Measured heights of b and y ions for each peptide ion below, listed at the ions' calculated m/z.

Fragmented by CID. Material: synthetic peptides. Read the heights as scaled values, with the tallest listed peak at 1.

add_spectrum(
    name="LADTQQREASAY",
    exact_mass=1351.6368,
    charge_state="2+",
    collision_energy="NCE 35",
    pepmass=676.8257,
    ions={182.081: (0.001, "y1"), 185.128: (0.001, "b2"), 253.118: (0.196, "y2"), 300.155: (0.080, "b3"), 340.150: (0.181, "y3"), 407.214: (0.009, "b7++"), 412.698: (0.005, "y7++"), 476.728: (0.048, "y8++"), 529.262: (0.125, "b5"), 540.230: (0.062, "y5"), 550.770: (0.754, "b10++"), 584.765: (0.097, "y10++"), 586.289: (0.891, "b11++"), 620.284: (0.039, "y11++"), 657.320: (0.091, "b6"), 696.331: (0.343, "y6"), 813.421: (0.212, "b7"), 824.390: (0.334, "y7"), 942.464: (0.269, "b8"), 952.448: (0.158, "y8"), 1013.501: (1.000, "b9"), 1053.496: (0.107, "y9"), 1100.533: (0.515, "b10"), 1168.523: (0.154, "y10"), 1171.570: (0.129, "b11"), 1239.560: (0.013, "y11")}
)

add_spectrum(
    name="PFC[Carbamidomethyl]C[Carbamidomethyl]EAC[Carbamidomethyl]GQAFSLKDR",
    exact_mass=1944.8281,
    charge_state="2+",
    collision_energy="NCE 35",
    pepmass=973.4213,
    ions={290.146: (0.058, "y2"), 405.159: (0.150, "b3"), 418.241: (0.137, "y3"), 511.275: (0.008, "y9++"), 531.325: (0.159, "y4"), 565.190: (0.064, "b4"), 591.290: (0.016, "y10++"), 618.357: (0.459, "y5"), 626.809: (0.021, "y11++"), 691.330: (0.034, "y12++"), 694.232: (0.227, "b5"), 765.269: (0.681, "b6"), 765.425: (0.681, "y6"), 771.345: (0.119, "y13++"), 836.462: (0.586, "y7"), 851.361: (0.859, "y14++"), 886.365: (0.063, "b15++"), 924.895: (0.625, "y15++"), 925.300: (0.625, "b7"), 964.521: (1.000, "y8"), 982.322: (0.024, "b8"), 1021.543: (0.758, "y9"), 1110.380: (0.230, "b9"), 1181.417: (0.993, "b10"), 1181.573: (0.993, "y10"), 1252.610: (0.817, "y11"), 1328.486: (0.157, "b11"), 1381.653: (0.235, "y12"), 1415.518: (0.058, "b12"), 1528.602: (0.054, "b13"), 1541.683: (0.263, "y13"), 1656.697: (0.086, "b14"), 1701.714: (0.112, "y14"), 1771.724: (0.375, "b15"), 1848.783: (0.010, "y15")}
)

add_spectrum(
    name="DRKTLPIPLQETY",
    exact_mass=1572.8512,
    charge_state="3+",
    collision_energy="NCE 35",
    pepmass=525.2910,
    ions={182.081: (0.150, "y1"), 200.619: (0.001, "b3++"), 251.143: (0.002, "b4++"), 272.135: (0.004, "b2"), 283.129: (0.078, "y2"), 307.685: (0.007, "b5++"), 356.211: (0.009, "b6++"), 400.230: (0.004, "b3"), 412.753: (0.297, "b7++"), 461.279: (0.009, "b8++"), 501.278: (0.006, "b4"), 517.821: (0.013, "b9++"), 540.230: (0.007, "y4"), 581.851: (0.118, "b10++"), 614.362: (0.039, "b5"), 646.372: (0.235, "b11++"), 651.869: (0.006, "y11++"), 653.314: (0.005, "y5"), 696.896: (1.000, "b12++"), 711.415: (0.003, "b6"), 729.919: (0.001, "y12++"), 750.367: (0.079, "y6"), 824.499: (0.028, "b7"), 863.451: (0.002, "y7"), 921.552: (0.001, "b8"), 960.504: (0.001, "y8"), 1073.588: (0.001, "y9")}
)

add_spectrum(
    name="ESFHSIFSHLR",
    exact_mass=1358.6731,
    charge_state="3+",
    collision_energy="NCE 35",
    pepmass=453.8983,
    ions={175.119: (0.201, "y1"), 213.135: (0.337, "y3++"), 217.082: (0.069, "b2"), 256.651: (0.344, "y4++"), 288.203: (0.247, "y2"), 294.624: (0.036, "b5++"), 330.185: (0.819, "y5++"), 351.166: (0.094, "b6++"), 386.727: (0.109, "y6++"), 424.701: (0.151, "b7++"), 425.262: (0.887, "y3"), 430.243: (0.732, "y7++"), 468.217: (0.021, "b8++"), 498.772: (0.487, "y8++"), 501.209: (0.094, "b4"), 512.294: (0.814, "y4"), 536.746: (0.070, "b9++"), 572.307: (1.000, "y9++"), 588.241: (0.138, "b5"), 593.288: (0.119, "b10++"), 615.823: (0.296, "y10++"), 659.362: (0.565, "y5"), 701.325: (0.138, "b6"), 848.394: (0.030, "b7"), 859.478: (0.023, "y7")}
)

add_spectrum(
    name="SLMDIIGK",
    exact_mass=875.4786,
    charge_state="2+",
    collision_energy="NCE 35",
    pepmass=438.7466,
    ions={147.113: (0.006, "y1"), 201.123: (0.477, "b2"), 204.134: (0.086, "y2"), 273.168: (0.001, "y5++"), 317.218: (0.045, "y3"), 332.164: (0.041, "b3"), 338.689: (0.056, "y6++"), 395.231: (0.025, "y7++"), 430.302: (0.055, "y4"), 447.191: (0.016, "b4"), 545.329: (0.221, "y5"), 560.275: (0.036, "b5"), 676.370: (1.000, "y6"), 730.380: (0.012, "b7"), 789.454: (0.007, "y7")}
)

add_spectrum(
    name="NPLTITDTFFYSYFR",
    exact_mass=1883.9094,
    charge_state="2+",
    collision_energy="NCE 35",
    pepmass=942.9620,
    ions={322.187: (0.049, "y2"), 325.187: (0.082, "b3"), 426.235: (0.130, "b4"), 485.251: (0.170, "y3"), 539.319: (0.064, "b5"), 572.283: (0.458, "y4"), 623.282: (0.054, "y9++"), 640.366: (0.161, "b6"), 673.806: (0.004, "y10++"), 730.348: (0.005, "y11++"), 735.346: (0.349, "y5"), 755.393: (0.138, "b7"), 780.872: (0.011, "y12++"), 837.414: (0.085, "y13++"), 856.441: (0.138, "b8"), 882.414: (0.402, "y6"), 885.940: (0.298, "y14++"), 1003.509: (0.057, "b9"), 1029.483: (0.293, "y7"), 1130.531: (0.302, "y8"), 1150.578: (0.111, "b10"), 1245.557: (0.485, "y9"), 1313.641: (0.143, "b11"), 1346.605: (1.000, "y10"), 1400.673: (0.067, "b12"), 1459.689: (0.363, "y11"), 1560.737: (0.346, "y12"), 1563.737: (0.016, "b13"), 1673.821: (0.025, "y13"), 1710.805: (0.018, "b14")}
)

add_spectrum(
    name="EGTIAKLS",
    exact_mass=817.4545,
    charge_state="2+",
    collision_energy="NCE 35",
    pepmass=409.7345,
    ions={187.071: (0.021, "b2"), 209.637: (0.001, "y4++"), 219.134: (0.063, "y2"), 266.179: (0.015, "y5++"), 288.119: (0.023, "b3"), 316.703: (0.054, "y6++"), 345.213: (0.003, "y7++"), 347.229: (0.440, "y3"), 357.213: (0.027, "b7++"), 401.203: (1.000, "b4"), 418.266: (0.652, "y4"), 472.240: (0.010, "b5"), 531.350: (0.084, "y5"), 600.335: (0.016, "b6"), 632.398: (0.027, "y6"), 689.419: (0.002, "y7"), 713.419: (0.055, "b7")}
)